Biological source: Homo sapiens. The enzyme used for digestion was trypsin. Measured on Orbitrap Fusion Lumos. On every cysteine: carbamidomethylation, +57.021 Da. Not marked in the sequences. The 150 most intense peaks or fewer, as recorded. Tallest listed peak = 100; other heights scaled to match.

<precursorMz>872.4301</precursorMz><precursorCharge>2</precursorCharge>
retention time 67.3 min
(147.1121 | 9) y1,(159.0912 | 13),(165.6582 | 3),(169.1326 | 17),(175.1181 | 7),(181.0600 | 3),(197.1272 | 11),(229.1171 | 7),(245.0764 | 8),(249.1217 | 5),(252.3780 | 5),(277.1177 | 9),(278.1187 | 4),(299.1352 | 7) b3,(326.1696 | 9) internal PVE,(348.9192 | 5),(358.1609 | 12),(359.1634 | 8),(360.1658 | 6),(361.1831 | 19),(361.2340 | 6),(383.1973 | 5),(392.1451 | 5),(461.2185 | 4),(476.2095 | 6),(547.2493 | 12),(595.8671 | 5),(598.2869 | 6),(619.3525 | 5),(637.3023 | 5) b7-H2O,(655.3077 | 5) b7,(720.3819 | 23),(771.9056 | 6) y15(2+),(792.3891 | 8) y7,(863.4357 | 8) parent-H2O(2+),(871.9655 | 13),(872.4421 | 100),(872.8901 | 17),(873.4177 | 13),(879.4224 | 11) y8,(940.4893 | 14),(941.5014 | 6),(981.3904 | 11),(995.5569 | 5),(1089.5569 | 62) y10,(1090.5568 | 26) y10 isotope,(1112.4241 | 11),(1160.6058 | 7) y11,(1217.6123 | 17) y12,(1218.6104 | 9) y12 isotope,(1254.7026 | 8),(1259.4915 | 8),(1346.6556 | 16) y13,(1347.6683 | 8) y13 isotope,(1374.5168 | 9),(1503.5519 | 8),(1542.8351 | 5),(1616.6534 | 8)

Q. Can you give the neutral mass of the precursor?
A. In daltons, 1742.846, from (m/z − 1.00728) × 2.

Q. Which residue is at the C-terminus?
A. K, lysine.

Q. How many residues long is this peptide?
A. Number of residues: 17.

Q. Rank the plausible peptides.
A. NSPVEGAPLSGQDMTLK
Confidence: confident, 99%

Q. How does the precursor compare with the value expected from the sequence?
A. By calculation the m/z is 872.4327, which means an error of -3.0 ppm.